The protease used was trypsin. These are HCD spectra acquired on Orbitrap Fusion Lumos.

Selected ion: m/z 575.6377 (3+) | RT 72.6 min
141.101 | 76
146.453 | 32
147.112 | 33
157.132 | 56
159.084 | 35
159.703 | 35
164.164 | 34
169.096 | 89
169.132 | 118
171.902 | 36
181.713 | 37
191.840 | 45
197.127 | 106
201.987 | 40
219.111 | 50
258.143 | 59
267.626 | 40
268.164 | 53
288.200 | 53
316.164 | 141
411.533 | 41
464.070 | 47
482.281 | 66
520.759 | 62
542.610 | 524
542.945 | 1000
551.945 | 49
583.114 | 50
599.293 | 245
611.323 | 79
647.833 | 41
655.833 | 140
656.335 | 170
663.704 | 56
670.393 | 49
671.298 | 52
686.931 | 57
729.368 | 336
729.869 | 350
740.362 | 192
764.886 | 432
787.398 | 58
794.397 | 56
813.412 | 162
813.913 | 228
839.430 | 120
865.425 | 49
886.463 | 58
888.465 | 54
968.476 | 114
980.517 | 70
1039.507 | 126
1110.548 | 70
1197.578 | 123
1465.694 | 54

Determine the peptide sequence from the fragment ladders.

The precursor is at m/z 575.6377, its charge is 3+, and its neutral mass is 1723.891 Da.

y ladder from the C-terminus, baseline water + proton = 19.018:
y2 288.200: +269.182 = a mass that would fit L/I + R
y3 482.281: +194.081 = H(+57.02)
y4 611.323: +129.042 = E
y5 740.362: +129.039 = E
y6 839.430: +99.068 = V
y7 968.476: +129.046 = E
y8 1039.507: +71.031 = A
y9 1110.548: +71.041 = A
y10 1197.578: +87.030 = S
Spacing between the final y ion and MH+: 527.32 = a gap (residues unknown)

With a proton (1.007) as the starting point, the b ladder from the N-terminus reads:
b2 197.127: +196.120 = a mass that would fit P + V
b3 268.164: +71.037 = A
b 886.463: +618.299 = a gap (residues unknown)

b 268.164 plus y 1197.578 differs from the neutral mass plus two protons by 260.16 = a mass that would fit F + L/I

Partial sequence: <gap 196.120>A<gap 260.16>SAAEVEEH(+57.02)<gap 269.182>.

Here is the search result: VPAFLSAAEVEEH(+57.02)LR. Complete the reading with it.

196.120 = VP (calculated 196.121)
260.16 = FL (calculated 260.152)
269.182 = LR (calculated 269.185)
Total: 1723.889 Da calculated, 1723.891 Da from the precursor.

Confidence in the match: 90%
Explained peaks:
mz,ion
169.132,a2
197.127,b2
268.164,b3
288.200,y2
316.164,internal PAF
482.281,y3
542.610,y14+++
542.945,y14+++ isotope
599.293,y10++
611.323,y4
655.833,y11++
656.335,y11++ isotope
729.368,y12++
729.869,y12++ isotope
740.362,y5
764.886,y13++
813.412,y14++
813.913,y14++ isotope
839.430,y6
886.463,b9
968.476,y7
1039.507,y8
1110.548,y9
1197.578,y10